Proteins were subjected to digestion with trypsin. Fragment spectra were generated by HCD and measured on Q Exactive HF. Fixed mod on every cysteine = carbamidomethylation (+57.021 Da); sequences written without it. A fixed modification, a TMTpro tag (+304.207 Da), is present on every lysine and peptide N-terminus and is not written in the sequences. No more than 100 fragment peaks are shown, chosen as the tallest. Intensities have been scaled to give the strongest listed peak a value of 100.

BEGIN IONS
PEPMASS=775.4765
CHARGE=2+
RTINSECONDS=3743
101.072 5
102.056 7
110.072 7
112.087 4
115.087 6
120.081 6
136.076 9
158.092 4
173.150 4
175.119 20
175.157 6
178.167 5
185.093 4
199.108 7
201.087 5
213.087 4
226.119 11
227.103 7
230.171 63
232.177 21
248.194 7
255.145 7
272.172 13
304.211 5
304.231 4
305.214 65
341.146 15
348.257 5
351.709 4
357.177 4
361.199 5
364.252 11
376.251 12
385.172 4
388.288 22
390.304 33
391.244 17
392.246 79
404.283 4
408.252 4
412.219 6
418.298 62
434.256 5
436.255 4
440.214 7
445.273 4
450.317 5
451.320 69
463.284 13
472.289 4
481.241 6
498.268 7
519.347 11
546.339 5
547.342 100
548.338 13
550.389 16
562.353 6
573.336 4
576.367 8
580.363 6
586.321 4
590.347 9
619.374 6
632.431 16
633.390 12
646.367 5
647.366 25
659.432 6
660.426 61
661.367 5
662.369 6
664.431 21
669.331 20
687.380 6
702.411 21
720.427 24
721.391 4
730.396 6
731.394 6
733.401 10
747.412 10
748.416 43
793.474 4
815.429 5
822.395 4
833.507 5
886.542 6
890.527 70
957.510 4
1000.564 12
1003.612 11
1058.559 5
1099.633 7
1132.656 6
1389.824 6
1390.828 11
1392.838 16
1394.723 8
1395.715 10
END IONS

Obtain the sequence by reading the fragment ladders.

The 2+ precursor at m/z 775.4765 corresponds to a neutral mass of 1548.938 Da.

y ladder as read from the C-terminus, with water plus a proton (19.018) as the base:
y1 451.320: +432.302 = K(+304.21)
y2 550.389: +99.069 = V
y3 664.431: +114.042 = N
y4 793.474: +129.043 = E
y5 890.527: +97.053 = P
y6 1003.612: +113.085 = L/I
y7 1132.656: +129.044 = E
Last y ion to MH+: 417.29 = L/I with the terminal +304.21

b ladder (N-terminus first), start = proton (1.007):
b1 418.298: +417.291 = L/I with the terminal +304.21
b2 547.342: +129.044 = E
b3 660.426: +113.084 = L/I
b 1000.564: +340.138 = an unresolved gap
b 1099.633: +99.069 = V
Gap from the last b ion to MH+ - H2O: 432.30 = K(+304.21)

The match is IELPENVK (calculated mass 1548.937 Da). Caveat: nothing in these steps tells L from I.

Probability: 0.99
Fragment matches: 451.320: y1, 550.389: y2, 664.431: y3, 793.474: y4, 890.527: y5, 1003.612: y6, 1132.656: y7, 418.298: b1, 547.342: b2, 660.426: b3, 1000.564: b6, 1099.633: b7, 390.304: a1, 519.347: a2, 632.431: a3, 341.146: PEN internal, 440.214: PENV internal, 102.056: Imm-E, 305.214: tag ion